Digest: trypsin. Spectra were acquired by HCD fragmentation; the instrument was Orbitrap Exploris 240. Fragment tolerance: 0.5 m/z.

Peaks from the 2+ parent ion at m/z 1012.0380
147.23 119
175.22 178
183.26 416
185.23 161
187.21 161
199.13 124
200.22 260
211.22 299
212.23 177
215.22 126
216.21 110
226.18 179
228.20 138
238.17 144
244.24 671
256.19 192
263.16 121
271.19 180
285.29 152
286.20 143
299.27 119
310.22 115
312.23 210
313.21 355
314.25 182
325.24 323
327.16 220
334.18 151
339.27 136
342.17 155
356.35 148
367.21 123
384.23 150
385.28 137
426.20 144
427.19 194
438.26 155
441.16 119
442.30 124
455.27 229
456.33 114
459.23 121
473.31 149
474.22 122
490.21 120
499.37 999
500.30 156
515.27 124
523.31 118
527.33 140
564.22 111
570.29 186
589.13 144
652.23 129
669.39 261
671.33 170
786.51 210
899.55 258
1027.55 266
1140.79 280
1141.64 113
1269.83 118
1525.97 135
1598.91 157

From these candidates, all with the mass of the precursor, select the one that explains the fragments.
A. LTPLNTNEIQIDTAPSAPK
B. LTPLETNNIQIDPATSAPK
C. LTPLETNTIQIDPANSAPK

Best fit: A

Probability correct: 99%
Ions assigned: 147.23 (y1), 244.24 (y2), 499.37 (y5), 570.29 (y6), 671.33 (y7), 786.51 (y8), 899.55 (y9), 1027.55 (y10), 1140.79 (y11), 1269.83 (y12), 1598.91 (y15), 215.22 (b2), 312.23 (b3), 226.18 (y2-H2O), 187.21 (a2), 500.30 (y5 13C), 1141.64 (y11 13C)